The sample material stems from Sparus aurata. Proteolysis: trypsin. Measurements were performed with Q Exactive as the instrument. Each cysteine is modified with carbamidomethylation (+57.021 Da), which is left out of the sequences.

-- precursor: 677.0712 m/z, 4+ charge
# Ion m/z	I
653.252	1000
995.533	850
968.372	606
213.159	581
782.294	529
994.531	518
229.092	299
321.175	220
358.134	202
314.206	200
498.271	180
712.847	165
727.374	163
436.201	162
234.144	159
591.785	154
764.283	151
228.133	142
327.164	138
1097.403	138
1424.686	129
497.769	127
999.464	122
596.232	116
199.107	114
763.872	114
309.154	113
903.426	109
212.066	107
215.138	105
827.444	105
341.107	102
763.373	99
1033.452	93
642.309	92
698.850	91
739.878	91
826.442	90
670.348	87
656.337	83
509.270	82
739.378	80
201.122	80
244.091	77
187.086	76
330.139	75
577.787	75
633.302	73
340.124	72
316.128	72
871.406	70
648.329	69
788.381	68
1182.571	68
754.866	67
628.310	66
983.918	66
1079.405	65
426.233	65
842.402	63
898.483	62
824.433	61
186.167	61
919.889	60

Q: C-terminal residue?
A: Lysine (K).

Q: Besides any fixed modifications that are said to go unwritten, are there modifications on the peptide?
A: No, none to report.

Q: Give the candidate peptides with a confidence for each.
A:
#1 VLTPTQVQNRPTCIEWEGCDSSK: very high, 99%

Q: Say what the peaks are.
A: 199.107 [internal TP], 213.159 [b2], 215.138 [internal LT], 228.133 [internal QV], 234.144 [y2], 309.154 [internal PTQ-H2O], 314.206 [b3], 316.128 [internal EW], 321.175 [y3], 327.164 [internal PTQ], 426.233 [internal PTQV], 436.201 [y4], 596.232 [y5], 653.252 [y6], 739.378 [b13-H2O²⁺], 739.878 [b13-H2O²⁺ isotope], 764.283 [y7-H2O], 782.294 [y7], 919.889 [y15²⁺], 968.372 [y8], 983.918 [y16²⁺], 1033.452 [y17²⁺], 1079.405 [y9-H2O]

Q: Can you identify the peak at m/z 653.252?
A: That peak, m/z 653.252, is y6: the last 6 residues (GCDSSK), charge 1+.

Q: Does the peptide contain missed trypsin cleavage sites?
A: No site was missed.

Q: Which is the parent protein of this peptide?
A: Phosphatidylethanolamine binding protein 1 (pebp1, A0A671XG20), residues 40 to 62.

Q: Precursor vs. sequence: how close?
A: Theory gives m/z 677.0719; the error is then -1.0 ppm.